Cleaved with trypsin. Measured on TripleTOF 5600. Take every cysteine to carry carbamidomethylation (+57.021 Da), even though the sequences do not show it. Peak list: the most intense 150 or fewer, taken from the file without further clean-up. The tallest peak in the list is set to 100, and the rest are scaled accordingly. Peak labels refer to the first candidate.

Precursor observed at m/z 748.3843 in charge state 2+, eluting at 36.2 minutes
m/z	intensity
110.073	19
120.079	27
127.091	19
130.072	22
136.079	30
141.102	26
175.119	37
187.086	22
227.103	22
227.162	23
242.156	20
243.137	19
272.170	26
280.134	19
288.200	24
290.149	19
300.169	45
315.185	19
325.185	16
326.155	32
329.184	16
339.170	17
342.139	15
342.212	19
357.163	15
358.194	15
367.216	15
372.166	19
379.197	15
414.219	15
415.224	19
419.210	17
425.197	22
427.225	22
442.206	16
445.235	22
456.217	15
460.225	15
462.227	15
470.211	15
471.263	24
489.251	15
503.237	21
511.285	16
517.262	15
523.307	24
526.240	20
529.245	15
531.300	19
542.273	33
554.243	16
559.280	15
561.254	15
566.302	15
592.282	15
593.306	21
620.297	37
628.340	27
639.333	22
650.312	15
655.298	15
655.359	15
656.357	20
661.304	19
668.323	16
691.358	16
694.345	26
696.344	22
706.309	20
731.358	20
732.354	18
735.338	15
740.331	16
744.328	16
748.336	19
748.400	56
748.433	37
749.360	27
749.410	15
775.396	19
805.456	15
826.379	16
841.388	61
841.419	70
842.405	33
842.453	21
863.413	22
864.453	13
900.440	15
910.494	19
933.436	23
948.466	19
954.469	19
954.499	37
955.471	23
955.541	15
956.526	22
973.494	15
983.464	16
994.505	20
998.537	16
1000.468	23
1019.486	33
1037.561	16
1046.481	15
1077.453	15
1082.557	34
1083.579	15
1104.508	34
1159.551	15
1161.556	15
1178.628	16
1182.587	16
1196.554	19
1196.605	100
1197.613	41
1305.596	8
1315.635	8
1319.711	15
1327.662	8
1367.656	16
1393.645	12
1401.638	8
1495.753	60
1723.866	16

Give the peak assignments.
175.119 -> y1 | 288.200 -> y2 | 694.345 -> y5 | 841.419 -> y6 | 954.499 -> y7 | 1082.557 -> y8 | 1196.605 -> y9 | 300.169 -> b2 | 414.219 -> b3 | 542.273 -> b4 | 655.359 -> b5 | 339.170 -> y5-NH3²⁺ | 948.466 -> b7-NH3 | 272.170 -> a2 | 120.079 -> immonium F | 1197.613 -> y9 M+1

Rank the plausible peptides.
#1 LWNQIFYNELR	99%

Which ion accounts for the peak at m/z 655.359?
You are looking at b5 at m/z 655.359, which corresponds to the first 5 residues (LWNQI), charge 1+.

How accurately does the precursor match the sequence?
theoretical_mz=748.3883; error=-5.3 ppm.